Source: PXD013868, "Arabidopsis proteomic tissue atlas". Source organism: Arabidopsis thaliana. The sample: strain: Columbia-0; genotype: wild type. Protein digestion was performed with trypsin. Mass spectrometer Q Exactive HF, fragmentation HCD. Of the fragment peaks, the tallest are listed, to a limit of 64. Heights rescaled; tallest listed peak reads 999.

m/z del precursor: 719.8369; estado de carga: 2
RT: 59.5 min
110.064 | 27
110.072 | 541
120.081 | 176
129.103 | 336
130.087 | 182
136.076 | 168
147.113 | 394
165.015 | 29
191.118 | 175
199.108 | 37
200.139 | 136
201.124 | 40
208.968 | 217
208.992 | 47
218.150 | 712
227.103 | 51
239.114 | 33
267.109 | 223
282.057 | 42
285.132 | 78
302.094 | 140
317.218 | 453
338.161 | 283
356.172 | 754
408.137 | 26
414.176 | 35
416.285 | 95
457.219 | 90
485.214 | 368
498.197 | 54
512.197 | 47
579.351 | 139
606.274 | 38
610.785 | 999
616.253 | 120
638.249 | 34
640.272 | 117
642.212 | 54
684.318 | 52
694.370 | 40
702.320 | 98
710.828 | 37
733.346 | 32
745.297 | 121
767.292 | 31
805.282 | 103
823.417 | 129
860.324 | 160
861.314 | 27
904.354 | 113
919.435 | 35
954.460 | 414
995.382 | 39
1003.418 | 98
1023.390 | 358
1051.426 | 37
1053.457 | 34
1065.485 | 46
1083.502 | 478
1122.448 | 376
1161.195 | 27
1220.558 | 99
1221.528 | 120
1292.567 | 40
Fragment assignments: [(147.11, "y1"), (218.15, "y2"), (317.22, "y3"), (416.29, "y4"), (579.35, "y5"), (694.37, "y6"), (823.42, "y7"), (954.46, "y8"), (1083.50, "y9"), (1220.56, "y10"), (610.79, "y10^2"), (684.32, "y11^2"), (356.17, "b3"), (485.21, "b4"), (616.25, "b5"), (745.30, "b6"), (860.32, "b7"), (1023.39, "b8"), (512.20, "b8^2"), (1122.45, "b9"), (1221.53, "b10"), (1292.57, "b11"), (129.10, "y1-H2O"), (130.09, "y1-NH3"), (200.14, "y2-H2O"), (201.12, "y2-NH3"), (1065.49, "y9-H2O"), (338.16, "b3-H2O"), (191.12, "a2"), (457.22, "a4"), (710.83, "precursor-H2O^2"), (239.11, "int(HE-CO)"), (267.11, "int(HE)"), (414.18, "int(FHE)"), (110.07, "imm H"), (120.08, "imm F"), (136.08, "imm Y")]
First choice: AFHEMEDYVVAK (confidence 99%)
Modified residues: none
Chemical formula: C65H95N15O20S
Intensity explained: 84%
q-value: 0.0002
Stretches of unproven order: none